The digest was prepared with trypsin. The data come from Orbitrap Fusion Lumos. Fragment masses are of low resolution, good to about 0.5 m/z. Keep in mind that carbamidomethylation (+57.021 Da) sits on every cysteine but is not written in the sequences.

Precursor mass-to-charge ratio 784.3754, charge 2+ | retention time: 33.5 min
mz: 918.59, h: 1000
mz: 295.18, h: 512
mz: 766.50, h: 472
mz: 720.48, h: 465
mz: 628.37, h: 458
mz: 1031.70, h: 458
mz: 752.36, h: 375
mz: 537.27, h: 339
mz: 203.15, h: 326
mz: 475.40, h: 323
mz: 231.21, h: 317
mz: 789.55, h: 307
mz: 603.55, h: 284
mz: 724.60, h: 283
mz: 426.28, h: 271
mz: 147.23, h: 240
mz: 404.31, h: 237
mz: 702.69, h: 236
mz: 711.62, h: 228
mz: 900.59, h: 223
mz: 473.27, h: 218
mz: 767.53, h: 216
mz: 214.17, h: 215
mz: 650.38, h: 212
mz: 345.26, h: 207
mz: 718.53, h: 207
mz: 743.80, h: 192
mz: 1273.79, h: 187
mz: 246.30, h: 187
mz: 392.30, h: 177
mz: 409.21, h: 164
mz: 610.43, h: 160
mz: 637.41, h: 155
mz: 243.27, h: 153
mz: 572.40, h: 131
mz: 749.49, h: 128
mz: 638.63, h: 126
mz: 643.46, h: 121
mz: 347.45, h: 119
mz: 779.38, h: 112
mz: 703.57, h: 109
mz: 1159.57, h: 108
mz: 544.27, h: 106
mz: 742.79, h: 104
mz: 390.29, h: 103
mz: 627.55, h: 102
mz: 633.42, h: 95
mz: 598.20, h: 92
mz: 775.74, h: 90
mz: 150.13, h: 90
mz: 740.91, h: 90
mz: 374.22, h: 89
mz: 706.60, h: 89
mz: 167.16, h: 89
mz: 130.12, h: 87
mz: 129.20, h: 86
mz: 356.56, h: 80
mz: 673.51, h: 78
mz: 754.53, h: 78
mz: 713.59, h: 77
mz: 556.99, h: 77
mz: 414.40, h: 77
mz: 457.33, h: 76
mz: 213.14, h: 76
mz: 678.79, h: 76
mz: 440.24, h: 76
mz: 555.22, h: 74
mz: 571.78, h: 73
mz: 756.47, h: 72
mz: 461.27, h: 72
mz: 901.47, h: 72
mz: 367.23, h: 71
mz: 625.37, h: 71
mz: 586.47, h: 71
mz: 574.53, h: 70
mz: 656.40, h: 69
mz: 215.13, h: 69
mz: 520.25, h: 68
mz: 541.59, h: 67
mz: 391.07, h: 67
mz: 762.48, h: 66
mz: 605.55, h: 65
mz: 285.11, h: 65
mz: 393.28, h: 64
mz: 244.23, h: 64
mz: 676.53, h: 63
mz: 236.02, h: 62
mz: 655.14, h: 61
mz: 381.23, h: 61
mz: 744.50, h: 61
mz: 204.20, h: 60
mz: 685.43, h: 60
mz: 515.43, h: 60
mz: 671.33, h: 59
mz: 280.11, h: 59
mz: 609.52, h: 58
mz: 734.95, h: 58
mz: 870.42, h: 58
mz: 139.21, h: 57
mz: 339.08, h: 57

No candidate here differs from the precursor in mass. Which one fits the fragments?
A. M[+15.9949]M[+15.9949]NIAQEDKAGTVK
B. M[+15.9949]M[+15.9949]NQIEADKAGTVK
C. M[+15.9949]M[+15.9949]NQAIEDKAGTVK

B fits best. b and y ions matched in the spectrum: 13 for A, 19 for B and 15 for C.

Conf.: high
Peak annotations: 129.20 = y1-18, 130.12 = y1-17, 147.23 = y1, 246.30 = y2, 295.18 = b2, 347.45 = y3, 381.23 = a3, 392.30 = b3-17, 393.28 = b3-17+i, 404.31 = y4, 409.21 = b3, 457.33 = y5-18, 475.40 = y5, 520.25 = b4-17, 537.27 = b4, 586.47 = y6-17, 603.55 = y6, 633.42 = b5-17, 637.41 = y12^2, 650.38 = b5, 718.53 = y7, 762.48 = b6-17, 775.74 = parent-18^2, 779.38 = b6, 789.55 = y8, 900.59 = y9-18, 918.59 = y9, 1031.70 = y10, 1273.79 = y12